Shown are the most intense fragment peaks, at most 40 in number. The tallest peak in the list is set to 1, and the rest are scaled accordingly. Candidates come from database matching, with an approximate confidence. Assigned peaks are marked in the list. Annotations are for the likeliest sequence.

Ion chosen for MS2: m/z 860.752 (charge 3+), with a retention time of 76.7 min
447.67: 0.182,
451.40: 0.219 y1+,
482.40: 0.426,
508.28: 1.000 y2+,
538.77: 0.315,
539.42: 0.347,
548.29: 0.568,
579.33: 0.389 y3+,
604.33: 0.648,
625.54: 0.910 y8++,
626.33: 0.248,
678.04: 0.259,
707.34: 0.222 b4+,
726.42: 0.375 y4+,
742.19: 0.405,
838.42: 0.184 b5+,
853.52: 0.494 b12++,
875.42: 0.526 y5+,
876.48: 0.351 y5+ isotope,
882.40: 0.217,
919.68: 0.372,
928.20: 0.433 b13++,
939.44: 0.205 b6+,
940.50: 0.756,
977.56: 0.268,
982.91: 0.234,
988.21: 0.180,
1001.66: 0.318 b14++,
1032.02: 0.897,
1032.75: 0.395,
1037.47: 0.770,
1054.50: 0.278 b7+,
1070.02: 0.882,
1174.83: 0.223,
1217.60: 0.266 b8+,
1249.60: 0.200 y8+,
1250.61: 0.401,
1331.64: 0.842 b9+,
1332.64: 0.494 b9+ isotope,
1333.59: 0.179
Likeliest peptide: [TMTpro]-TSTIMTDYNPNYC[Methylthio]FAGK[TMTpro], 99%
PTMs: a TMTpro tag on the N-terminus, methylthio (MMTS) blocking on C13 and a TMTpro tag on K17 | Elemental formula: C101[13C]14H176N22[15N]4O34S3 | Calculated mass: 2579.2355 Da | Share of listed intensity explained: 46% | Backbone bonds with an ion: 11 of 16 | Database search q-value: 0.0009 | Taxon: Homo sapiens | Observed mass: 2579.234 Da

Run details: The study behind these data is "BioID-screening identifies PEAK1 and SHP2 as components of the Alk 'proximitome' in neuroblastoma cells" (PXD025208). Species of origin: Homo sapiens. The sample: strain: neuroblastoma cell line expressing inducible ALK-BirA*; material: cells; extract: streptavidin pull-down of biotinylated proteins. For digestion, trypsin was used. Acquired on Orbitrap Fusion Lumos with CID. Fragment m/z values are accurate only to about 0.5.